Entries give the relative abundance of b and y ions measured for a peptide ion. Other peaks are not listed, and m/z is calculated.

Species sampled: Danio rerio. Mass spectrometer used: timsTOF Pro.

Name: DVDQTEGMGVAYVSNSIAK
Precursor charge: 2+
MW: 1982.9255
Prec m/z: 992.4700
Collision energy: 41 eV
#Ion m/z	norm. int.	label
330.130	100.0	b3+
331.234	23.9	y3+
418.266	37.6	y4+
458.188	35.8	b4+
532.309	10.1	y5+
559.236	25.7	b5+
619.341	11.0	y6+
688.278	44.0	b6+
718.409	27.5	y7+
745.300	36.7	b7+
876.340	22.0	b8+
881.473	26.6	y8+
933.362	23.9	b9+
952.510	9.2	y9+
1032.430	73.4	b10+
1108.600	22.0	y11+
1239.640	22.0	y12+
1266.531	20.2	b12+
1296.662	18.3	y13+
1526.752	8.3	y15+
$$$$

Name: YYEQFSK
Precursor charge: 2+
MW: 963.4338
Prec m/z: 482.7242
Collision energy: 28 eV
#Ion m/z	norm. int.	label
234.145	13.1	y2+
327.134	18.3	b2+
381.213	100.0	y3+
456.177	26.7	b3+
509.272	35.6	y4+
584.235	19.4	b4+
638.314	46.6	y5+
801.378	55.0	y6+
$$$$

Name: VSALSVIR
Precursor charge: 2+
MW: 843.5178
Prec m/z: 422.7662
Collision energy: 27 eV
#Ion m/z	norm. int.	label
258.145	21.6	b3+
288.203	10.8	y2+
371.229	25.1	b4+
387.271	17.8	y3+
474.303	100.0	y4+
587.388	26.5	y5+
658.425	32.4	y6+
745.457	30.0	y7+
$$$$

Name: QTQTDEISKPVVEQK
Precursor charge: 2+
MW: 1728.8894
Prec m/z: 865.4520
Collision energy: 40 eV
#Ion m/z	norm. int.	label
230.114	50.9	b2+
275.171	20.8	y2+
358.172	77.3	b3+
404.214	90.6	y3+
459.220	73.6	b4+
503.282	58.5	y4+
574.247	67.9	b5+
699.404	86.8	y6+
703.289	100.0	b6+
816.373	39.6	b7+
827.499	69.8	y7+
914.531	20.8	y8+
1031.500	49.0	b9+
$$$$

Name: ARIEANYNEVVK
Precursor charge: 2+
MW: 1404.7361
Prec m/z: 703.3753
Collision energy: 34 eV
#Ion m/z	norm. int.	label
228.146	39.3	b2+
246.181	100.0	y2+
341.230	27.4	b3+
345.250	27.4	y3+
470.272	71.4	b4+
474.292	96.4	y4+
541.309	50.0	b5+
588.335	57.1	y5+
655.352	13.1	b6+
751.398	13.1	y6+
818.416	22.6	b7+
865.441	41.7	y7+
932.458	23.8	b8+
936.479	70.2	y8+
1061.501	48.8	b9+
1160.569	11.9	b10+
1259.638	52.4	b11+
$$$$

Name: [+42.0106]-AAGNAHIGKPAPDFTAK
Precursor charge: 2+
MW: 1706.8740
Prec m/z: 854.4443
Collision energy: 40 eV
#Ion m/z	norm. int.	label
218.150	5.8	y2+
242.114	26.4	b3+
319.198	61.3	y3+
356.156	25.2	b4+
427.194	84.5	b5+
466.266	18.7	y4+
564.253	100.0	b6+
581.293	27.7	y5+
677.337	57.4	b7+
678.346	54.2	y6+
734.358	51.0	b8+
749.383	12.9	y7+
846.436	85.8	y8+
862.453	34.2	b9+
959.506	6.5	b10+
974.531	7.1	y9+
1030.543	37.4	b11+
1031.552	29.0	y10+
1127.596	14.8	b12+
1144.636	24.5	y11+
1242.623	13.5	b13+
1281.695	7.7	y12+
$$$$

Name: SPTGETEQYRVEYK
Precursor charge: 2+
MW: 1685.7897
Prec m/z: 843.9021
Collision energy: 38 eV
#Ion m/z	norm. int.	label
310.176	60.9	y2+
343.161	8.2	b4+
439.219	37.3	y3+
472.204	100.0	b5+
538.287	16.4	y4+
573.251	9.1	b6+
694.388	43.6	y5+
702.294	41.8	b7+
830.353	30.9	b8+
857.452	9.1	y6+
985.510	8.2	y7+
993.416	29.1	b9+
1114.553	10.0	y8+
1215.600	20.0	y9+
1248.585	8.2	b11+
1344.643	9.1	y10+
1377.628	9.1	b12+
1502.712	18.2	y12+
$$$$

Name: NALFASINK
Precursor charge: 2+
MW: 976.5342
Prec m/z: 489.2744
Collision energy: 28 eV
#Ion m/z	norm. int.	label
261.156	27.4	y2+
299.171	34.3	b3+
374.240	26.0	y3+
446.240	18.1	b4+
461.272	39.7	y4+
532.309	49.0	y5+
604.309	4.9	b6+
679.377	100.0	y6+
792.461	24.5	y7+
863.499	5.4	y8+
$$$$

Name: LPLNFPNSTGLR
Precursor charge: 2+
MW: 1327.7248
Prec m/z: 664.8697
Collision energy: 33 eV
#Ion m/z	norm. int.	label
211.144	66.3	b2+
288.203	9.2	y2+
324.228	83.7	b3+
438.271	20.4	b4+
533.304	39.8	y5+
585.340	21.4	b5+
647.347	45.9	y6+
744.400	100.0	y7+
891.468	53.1	y8+
1005.511	11.2	y9+
1118.595	50.0	y10+
$$$$

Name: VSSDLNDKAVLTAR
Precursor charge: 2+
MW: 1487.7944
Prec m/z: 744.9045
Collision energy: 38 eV
#Ion m/z	norm. int.	label
187.108	31.7	b2+
274.140	10.4	b3+
347.204	11.9	y3+
389.167	45.6	b4+
460.288	100.0	y4+
502.251	21.8	b5+
559.356	27.7	y5+
616.294	20.3	b6+
630.393	99.5	y6+
731.321	12.4	b7+
758.488	21.8	y7+
859.416	4.9	b8+
873.515	20.3	y8+
930.453	9.9	b9+
987.558	24.3	y9+
1029.521	9.9	b10+
1100.642	31.2	y10+
1215.669	16.3	y11+
1302.701	11.4	y12+
1389.733	13.4	y13+
$$$$

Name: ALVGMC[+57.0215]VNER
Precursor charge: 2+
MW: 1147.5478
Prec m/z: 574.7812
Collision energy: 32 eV
#Ion m/z	norm. int.	label
304.162	73.1	y2+
418.204	38.8	y3+
517.273	91.1	y4+
677.304	35.8	y5+
808.344	17.9	y6+
865.365	100.0	y7+
964.434	13.4	y8+
$$$$

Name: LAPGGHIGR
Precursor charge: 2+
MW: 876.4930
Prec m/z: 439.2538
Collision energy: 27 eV
#Ion m/z	norm. int.	label
345.224	52.2	y3+
482.283	55.4	y4+
539.305	26.1	y5+
596.326	95.7	y6+
693.379	100.0	y7+
764.416	31.5	y8+
$$$$